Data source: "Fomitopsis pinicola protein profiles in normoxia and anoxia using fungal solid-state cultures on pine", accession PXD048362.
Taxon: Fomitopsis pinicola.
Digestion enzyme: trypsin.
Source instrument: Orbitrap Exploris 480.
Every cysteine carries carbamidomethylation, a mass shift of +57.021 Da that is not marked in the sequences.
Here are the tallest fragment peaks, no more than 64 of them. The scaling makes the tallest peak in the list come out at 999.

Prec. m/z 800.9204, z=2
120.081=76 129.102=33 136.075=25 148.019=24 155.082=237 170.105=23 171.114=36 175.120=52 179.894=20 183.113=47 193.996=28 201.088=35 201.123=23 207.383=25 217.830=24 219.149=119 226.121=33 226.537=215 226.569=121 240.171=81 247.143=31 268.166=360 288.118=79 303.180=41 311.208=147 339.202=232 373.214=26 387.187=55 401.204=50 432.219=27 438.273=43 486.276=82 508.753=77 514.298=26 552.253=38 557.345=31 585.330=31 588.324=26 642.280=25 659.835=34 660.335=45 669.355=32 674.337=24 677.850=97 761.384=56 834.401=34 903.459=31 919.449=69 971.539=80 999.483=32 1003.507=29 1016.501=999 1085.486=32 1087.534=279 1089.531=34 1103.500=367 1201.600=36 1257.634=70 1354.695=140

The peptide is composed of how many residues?
Its length is 15 residues.

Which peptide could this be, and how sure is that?
#1 VFPGLAPSASLEEQR, almost certain

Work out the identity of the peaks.
| m/z | ion |
|---|---|
| 120.081 | immonium F |
| 155.082 | internal-PG |
| 171.114 | internal-GL |
| 175.120 | y1+ |
| 183.113 | internal-SL-H2O |
| 201.123 | internal-SL |
| 219.149 | a2+ |
| 247.143 | b2+ |
| 268.166 | internal-PGL |
| 303.180 | y2+ |
| 339.202 | internal-PGLA |
| 401.204 | internal-ASLE |
| 432.219 | y3+ |
| 508.753 | y9++ |
| 514.298 | b5+ |
| 557.345 | a6+ |
| 585.330 | b6+ |
| 674.337 | y5+ |
| 677.850 | y13++ |
| 761.384 | y6+ |
| 919.449 | y8+ |
| 999.483 | y9-NH3+ |
| 1016.501 | y9+ |
| 1087.534 | y10+ |
| 1257.634 | y12+ |
| 1354.695 | y13+ |

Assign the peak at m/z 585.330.
You are looking at b6+ at m/z 585.330, which corresponds to the first 6 residues (VFPGLA), charge 1+.

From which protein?
TATA-binding protein interacting (TIP20) domain-containing protein (FOMPIDRAFT_1061571, S8FI96, Fomitopsis schrenkii), residues 220 to 234.

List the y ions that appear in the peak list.
y1, y2, y3, y5, y6, y8, y9, y10, y12 and y13.